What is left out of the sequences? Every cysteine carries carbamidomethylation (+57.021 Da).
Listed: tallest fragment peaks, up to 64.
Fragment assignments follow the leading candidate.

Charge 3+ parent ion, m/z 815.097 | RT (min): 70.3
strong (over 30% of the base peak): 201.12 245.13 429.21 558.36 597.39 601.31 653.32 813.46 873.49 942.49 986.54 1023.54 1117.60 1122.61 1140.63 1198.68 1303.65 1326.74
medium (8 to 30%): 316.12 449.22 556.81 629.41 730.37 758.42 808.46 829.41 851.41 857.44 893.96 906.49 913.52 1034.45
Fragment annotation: y5 at 558.36 | y6 at 629.41 | y8 at 873.49 | y9 at 986.54 | y10 at 1117.60 | y12 at 1303.65 | b8 at 813.46 | b9 at 942.49 | b11 at 1140.63 | y2-NH3 at 201.12 | b10-H2O at 1023.54 | b11-H2O at 1122.61 | ML internal at 245.13 | DEA internal at 316.12 | KNEG internal at 429.21
What it could be:
#1 LKNEGATVEVVGEMLDEAIQVAK - 90%
Chemical formula: C105H179N27O37S; Calculated monoisotopic mass: 2442.2676 Da; Share of listed intensity explained: 63%; Backbone bonds with an ion: 8 of 22; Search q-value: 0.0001; Observed mass: 2442.269 Da; Order not shown by the fragments: L1-V8, G12-E13, D16-E17, I19-K23

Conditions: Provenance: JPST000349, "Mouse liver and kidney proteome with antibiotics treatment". Biological source: Mus musculus. Sample details: material: liver. Proteolysis: trypsin. For these measurements the instrument was TripleTOF 5600.